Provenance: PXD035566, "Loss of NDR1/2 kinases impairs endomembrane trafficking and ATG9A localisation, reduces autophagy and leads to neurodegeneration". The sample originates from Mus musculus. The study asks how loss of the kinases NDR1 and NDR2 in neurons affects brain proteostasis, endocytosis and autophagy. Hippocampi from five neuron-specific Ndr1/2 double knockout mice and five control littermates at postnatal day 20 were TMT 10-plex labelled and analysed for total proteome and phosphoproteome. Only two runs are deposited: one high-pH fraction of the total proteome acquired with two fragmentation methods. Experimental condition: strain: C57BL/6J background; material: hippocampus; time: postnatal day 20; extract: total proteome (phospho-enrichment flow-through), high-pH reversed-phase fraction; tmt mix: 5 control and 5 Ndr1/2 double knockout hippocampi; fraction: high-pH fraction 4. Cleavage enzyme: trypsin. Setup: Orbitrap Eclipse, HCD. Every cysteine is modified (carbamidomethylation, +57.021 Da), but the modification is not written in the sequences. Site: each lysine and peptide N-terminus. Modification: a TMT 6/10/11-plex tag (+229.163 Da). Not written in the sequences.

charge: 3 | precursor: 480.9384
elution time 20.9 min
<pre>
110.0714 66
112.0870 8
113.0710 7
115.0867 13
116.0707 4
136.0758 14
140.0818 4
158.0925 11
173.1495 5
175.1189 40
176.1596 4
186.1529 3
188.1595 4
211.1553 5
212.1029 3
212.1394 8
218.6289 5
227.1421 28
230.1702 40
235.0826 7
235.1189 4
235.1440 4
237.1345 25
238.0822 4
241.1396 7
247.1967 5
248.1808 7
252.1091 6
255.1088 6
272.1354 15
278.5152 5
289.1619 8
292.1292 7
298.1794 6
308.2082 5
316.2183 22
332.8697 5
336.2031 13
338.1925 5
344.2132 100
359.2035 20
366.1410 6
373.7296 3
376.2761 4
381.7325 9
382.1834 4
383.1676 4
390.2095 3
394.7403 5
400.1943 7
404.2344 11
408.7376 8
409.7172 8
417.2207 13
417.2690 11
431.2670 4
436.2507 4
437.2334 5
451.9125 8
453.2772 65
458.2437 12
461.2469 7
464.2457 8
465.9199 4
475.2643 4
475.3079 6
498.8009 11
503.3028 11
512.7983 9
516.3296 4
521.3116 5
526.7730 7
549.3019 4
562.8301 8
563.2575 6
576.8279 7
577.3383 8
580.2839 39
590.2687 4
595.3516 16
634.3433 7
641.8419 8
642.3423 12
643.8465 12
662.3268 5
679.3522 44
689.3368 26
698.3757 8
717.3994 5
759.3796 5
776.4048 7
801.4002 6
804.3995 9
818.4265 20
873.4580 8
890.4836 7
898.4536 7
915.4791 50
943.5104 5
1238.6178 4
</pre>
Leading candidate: NHPR(+28.03)VYQNR (80%)
Peak labels: 175.1189 y_1 +R | 289.1619 y_2 +N | 417.2207 y_3 +Q | 580.2839 y_4 +Y | 679.3522 y_5 +V | 549.3019 y_8^2 +HPR(+28.03) | 344.2132 b_1 +N | 241.1396 b_2^2 +H | 381.7325 b_4^2 +PR(+28.03) | 431.2670 b_5^2 +V | 512.7983 b_6^2 +Y | 576.8279 b_7^2 +Q | 158.0925 y_1-NH3 | 272.1354 y_2-NH3 | 400.1943 y_3-NH3 | 563.2575 y_4-NH3 | 662.3268 y_5-NH3 | 943.5104 y_7-NH3 | 464.2457 b_2-NH3 | 316.2183 a_1 | 453.2772 a_2 | 475.2643 p-NH3^3 | 235.1189 HP internal | 292.1292 YQ internal | 110.0714 immonium H | 112.0870 immonium R-NH3 | 136.0758 immonium Y | 230.1702 whole tag